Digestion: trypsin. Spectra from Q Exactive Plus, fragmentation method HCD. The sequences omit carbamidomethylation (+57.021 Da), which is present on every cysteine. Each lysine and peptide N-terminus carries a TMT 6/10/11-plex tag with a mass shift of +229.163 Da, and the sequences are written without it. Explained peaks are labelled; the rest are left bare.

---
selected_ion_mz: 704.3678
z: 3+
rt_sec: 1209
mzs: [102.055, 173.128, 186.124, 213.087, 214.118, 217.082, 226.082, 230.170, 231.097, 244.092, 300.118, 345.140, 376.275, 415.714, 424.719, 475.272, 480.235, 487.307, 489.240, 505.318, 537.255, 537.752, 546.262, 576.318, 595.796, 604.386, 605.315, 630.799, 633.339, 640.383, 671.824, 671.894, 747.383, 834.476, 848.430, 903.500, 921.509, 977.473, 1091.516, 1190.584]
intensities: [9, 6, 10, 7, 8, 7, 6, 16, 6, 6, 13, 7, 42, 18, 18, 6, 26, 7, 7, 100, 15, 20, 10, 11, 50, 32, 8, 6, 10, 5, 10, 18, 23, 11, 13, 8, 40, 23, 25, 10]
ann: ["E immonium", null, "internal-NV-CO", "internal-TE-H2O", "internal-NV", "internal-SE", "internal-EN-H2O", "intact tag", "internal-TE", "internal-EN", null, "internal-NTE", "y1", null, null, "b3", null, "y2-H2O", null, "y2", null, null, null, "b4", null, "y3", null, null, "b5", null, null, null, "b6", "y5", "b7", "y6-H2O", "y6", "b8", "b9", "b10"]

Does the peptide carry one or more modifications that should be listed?
The answer is no.

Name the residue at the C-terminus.
Lysine, i.e. K.

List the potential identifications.
GSTTGNTENVSETVEK [99%]

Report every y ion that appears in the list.
y1, y2, y3, y5 and y6.